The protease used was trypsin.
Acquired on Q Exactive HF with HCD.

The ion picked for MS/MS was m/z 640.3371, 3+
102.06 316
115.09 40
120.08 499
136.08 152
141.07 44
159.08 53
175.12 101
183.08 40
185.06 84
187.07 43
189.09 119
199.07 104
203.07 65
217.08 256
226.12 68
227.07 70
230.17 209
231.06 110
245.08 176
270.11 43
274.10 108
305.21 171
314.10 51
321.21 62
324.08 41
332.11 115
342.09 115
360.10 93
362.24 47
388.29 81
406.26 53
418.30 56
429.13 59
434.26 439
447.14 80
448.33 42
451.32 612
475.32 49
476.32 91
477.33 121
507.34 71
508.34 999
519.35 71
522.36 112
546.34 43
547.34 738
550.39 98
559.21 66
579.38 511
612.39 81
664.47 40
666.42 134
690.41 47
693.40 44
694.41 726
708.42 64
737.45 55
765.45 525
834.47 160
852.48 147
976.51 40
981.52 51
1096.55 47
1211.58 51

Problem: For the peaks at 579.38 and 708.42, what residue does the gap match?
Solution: The residue mass of glutamate (E) is 129.04, which matches the gap of 129.04.

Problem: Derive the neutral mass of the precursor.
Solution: By the relation M = (m/z − 1.00728) × 3, M is 1917.989 Da.

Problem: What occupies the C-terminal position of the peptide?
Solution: Lysine [K].

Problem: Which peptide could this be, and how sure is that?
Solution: [TMTpro]-ELFASEDDEAGK[TMTpro]
Confidence: very high

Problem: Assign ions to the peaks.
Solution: E immonium = 102.06; F immonium = 120.08; int AS-H2O = 141.07; int AS = 159.08; int SE-CO = 189.09; int SE-H2O = 199.07; int DD-CO = 203.07; int SE = 217.08; int ED-H2O = 227.07; int DD = 231.06; int ED = 245.08; cleaved tag = 305.21; int SED-H2O = 314.10; int SED = 332.11; int EDD-H2O = 342.09; int EDD = 360.10; a1 = 406.26; b1 = 434.26; int SEDD = 447.14; y1 = 451.32; y2 = 508.34; a2 = 519.35; b2 = 547.34; y3 = 579.38; a3 = 666.42; y4-H2O = 690.41; b3 = 694.41; y4 = 708.42; a4 = 737.45; b4 = 765.45; b5-H2O = 834.47; b5 = 852.48; b6 = 981.52; b7 = 1096.55; b8 = 1211.58

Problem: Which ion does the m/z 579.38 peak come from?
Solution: The ion y3 accounts for m/z 579.38: the last 3 residues (AGK), charge 1+.

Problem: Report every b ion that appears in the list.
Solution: b1, b2, b3, b4, b5, b6, b7 and b8.